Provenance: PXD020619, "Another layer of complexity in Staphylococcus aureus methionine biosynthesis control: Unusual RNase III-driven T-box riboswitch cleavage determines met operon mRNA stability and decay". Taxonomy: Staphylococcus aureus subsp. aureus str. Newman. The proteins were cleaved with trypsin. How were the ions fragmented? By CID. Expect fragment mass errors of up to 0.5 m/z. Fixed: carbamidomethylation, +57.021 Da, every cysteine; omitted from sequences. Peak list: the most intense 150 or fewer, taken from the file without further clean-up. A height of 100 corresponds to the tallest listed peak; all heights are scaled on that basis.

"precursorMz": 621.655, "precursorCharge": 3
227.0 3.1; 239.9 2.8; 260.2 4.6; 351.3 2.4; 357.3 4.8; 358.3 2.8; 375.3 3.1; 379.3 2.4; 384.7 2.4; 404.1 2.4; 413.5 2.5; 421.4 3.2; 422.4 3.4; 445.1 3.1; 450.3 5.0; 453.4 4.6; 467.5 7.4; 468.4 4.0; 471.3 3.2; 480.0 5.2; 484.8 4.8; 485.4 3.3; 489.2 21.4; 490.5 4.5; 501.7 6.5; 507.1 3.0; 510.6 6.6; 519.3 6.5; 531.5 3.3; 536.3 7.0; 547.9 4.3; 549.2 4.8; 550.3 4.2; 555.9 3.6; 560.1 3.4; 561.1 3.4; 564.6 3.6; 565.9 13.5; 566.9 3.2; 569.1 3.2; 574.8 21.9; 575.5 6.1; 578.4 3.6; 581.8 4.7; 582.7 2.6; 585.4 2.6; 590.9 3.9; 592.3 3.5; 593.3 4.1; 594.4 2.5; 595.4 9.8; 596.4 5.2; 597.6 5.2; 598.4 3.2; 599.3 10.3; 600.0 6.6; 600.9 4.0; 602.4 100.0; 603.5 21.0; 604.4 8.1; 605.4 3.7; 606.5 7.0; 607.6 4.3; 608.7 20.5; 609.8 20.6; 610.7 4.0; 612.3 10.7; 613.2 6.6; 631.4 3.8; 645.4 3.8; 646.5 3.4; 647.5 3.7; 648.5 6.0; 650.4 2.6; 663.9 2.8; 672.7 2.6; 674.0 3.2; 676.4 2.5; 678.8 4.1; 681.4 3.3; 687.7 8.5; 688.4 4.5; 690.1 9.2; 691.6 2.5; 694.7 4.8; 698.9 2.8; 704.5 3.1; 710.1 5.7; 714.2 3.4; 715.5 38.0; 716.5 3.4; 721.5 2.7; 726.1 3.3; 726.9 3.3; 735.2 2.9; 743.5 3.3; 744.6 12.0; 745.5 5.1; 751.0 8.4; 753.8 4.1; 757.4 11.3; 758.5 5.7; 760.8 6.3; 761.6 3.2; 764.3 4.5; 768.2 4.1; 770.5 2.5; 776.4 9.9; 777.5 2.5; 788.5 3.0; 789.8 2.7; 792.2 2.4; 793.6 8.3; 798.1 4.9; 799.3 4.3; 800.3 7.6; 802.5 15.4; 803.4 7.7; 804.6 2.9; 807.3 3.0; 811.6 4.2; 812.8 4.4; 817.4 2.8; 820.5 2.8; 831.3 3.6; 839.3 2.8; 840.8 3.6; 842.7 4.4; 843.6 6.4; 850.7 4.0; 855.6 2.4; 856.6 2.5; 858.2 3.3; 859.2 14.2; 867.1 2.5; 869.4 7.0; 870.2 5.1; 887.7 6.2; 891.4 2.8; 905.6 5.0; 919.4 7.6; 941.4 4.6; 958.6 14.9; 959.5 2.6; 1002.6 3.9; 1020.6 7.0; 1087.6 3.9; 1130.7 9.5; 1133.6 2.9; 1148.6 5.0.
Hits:
  EKVQQYEDQIINDLK, high, 99%
PTMs: none | Formula: C81H131N21O29 | Theoretical neutral mass: 1861.9422 Da | Source protein: Putative dipeptidase SAV1751 (SAV1751, Q7A2R1) | Position in protein: 4-18 | Protein's organism: Staphylococcus aureus | Measured neutral mass: 1861.943 Da | Order not fixed by the main ion series: E1-Q4, Q5-Y6
Marked peaks:
* 260.2 = y2
* 375.3 = y3
* 489.2 = y4
* 565.9 = b9-18^2
* 574.8 = b9^2
* 595.4 = b5-18
* 602.4 = y5
* 603.5 = y5 iso1
* 687.7 = b11^2
* 690.1 = y11^2
* 715.5 = y6
* 716.5 = y6 iso1
* 776.4 = b6
* 777.5 = b6 iso1
* 793.6 = b13-18^2
* 802.5 = b13^2
* 843.6 = y7
* 859.2 = b14^2
* 958.6 = y8
* 959.5 = y8 iso1
* 1087.6 = y9
* 1148.6 = b9